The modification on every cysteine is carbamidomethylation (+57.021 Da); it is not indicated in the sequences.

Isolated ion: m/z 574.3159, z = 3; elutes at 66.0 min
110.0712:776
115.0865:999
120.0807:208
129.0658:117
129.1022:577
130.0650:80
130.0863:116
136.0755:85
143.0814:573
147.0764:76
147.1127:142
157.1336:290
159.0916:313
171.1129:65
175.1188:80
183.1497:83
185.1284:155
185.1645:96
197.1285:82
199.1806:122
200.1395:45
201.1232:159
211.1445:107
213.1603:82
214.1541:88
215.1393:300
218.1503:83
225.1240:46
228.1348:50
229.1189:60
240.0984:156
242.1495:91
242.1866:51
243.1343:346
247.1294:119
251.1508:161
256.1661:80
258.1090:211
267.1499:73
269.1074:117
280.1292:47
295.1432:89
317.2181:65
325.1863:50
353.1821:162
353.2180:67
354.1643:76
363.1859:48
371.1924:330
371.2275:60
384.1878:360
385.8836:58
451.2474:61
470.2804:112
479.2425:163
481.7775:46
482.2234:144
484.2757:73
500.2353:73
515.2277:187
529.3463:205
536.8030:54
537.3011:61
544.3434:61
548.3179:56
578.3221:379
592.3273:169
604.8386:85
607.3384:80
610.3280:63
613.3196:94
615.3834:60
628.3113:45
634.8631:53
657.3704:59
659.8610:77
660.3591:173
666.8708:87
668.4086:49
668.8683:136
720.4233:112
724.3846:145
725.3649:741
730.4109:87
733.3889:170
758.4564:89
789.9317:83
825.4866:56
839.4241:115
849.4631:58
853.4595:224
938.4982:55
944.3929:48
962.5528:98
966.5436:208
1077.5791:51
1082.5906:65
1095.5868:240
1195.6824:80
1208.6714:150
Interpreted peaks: 247.1294 -> y2 +LD; 384.1878 -> y3 +H; 515.2277 -> y4 +M; 628.3113 -> y5 +I; 725.3649 -> y6 +P; 363.1859 -> y6++; 853.4595 -> y7 +K; 966.5436 -> y8 +L; 1095.5868 -> y9 +E; 1208.6714 -> y10 +L; 604.8386 -> y10++; 668.8683 -> y11++ +Q; 733.3889 -> y12++ +E; 789.9317 -> y13++ +L; 143.0814 -> b2 +AA; 256.1661 -> b3 +L; 229.1189 -> y2-H2O; 1077.5791 -> y9-H2O; 659.8610 -> y11-H2O++; 660.3591 -> y11-NH3++; 724.3846 -> y12-H2O++; 115.0865 -> a2; 353.1821 -> int. LEQ-H2O; 353.2180 -> int. ELK-H2O; 371.1924 -> int. LEQ; 371.2275 -> int. ELK; 470.2804 -> int. KPIM; 479.2425 -> int. PIMH; 484.2757 -> int. LEQL; 500.2353 -> int. EQLE; 592.3273 -> int. PIMHL; 110.0712 -> H immonium
Peptide candidates: {"AALEQLELKPIMHLD": "99%"}
Modified residues: none; Theoretical neutral mass: 1719.9229 Da; Share of listed intensity explained: 47%; Backbone bonds with an ion: 12 of 14; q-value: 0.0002; Specificity: one end was not made by the enzyme

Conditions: Proteins were proteolysed with trypsin. The measurements used Orbitrap Exploris 480 as the mass spectrometer and HCD for fragmentation.